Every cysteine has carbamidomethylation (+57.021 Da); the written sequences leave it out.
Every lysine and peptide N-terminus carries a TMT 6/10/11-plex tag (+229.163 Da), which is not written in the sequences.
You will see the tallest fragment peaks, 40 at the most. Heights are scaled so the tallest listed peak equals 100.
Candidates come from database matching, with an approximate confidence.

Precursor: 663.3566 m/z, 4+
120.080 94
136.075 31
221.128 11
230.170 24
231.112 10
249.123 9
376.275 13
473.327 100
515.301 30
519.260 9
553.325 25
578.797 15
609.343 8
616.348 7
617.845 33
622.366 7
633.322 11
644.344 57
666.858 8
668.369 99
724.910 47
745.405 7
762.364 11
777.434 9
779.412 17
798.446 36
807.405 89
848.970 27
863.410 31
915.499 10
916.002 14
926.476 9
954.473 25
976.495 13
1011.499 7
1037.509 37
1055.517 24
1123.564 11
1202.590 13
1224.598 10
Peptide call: IGDEYFTFITECKDPK, probability 0.99
Theoretical neutral mass: 2649.3969 Da
Mass error: +0.2 ppm
Bond coverage: 11 of 15
Protein's organism: Felis catus
Observed mass: 2649.397 Da
Residues the ladder does not order: I1-D3, C12-D14
Fragment assignments:
120.080 94 immonium F
136.075 31 immonium Y
221.128 11 internal FT-CO
230.170 24 tag ion
231.112 10 internal FT-H2O
249.123 9 internal FT
376.275 13 y1
473.327 100 y2
515.301 30 b3
519.260 9 ?
553.325 25 y5^2
578.797 15 ?
609.343 8 ?
616.348 7 a4
617.845 33 y6^2
622.366 7 ?
633.322 11 internal CKD
644.344 57 b4
666.858 8 ?
668.369 99 y7^2
724.910 47 y8^2
745.405 7 ?
762.364 11 internal ECKD
777.434 9 ?
779.412 17 a5
798.446 36 y9^2
807.405 89 b5
848.970 27 y10^2
863.410 31 ?
915.499 10 ?
916.002 14 ?
926.476 9 a6
954.473 25 b6
976.495 13 ?
1011.499 7 ?
1037.509 37 b7-H2O
1055.517 24 b7
1123.564 11 ?
1202.590 13 b8
1224.598 10 ?

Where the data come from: Sample origin: Felis catus. Sample conditions: material: kidney cortex. enzyme=trypsin. Measured on Orbitrap Fusion Lumos.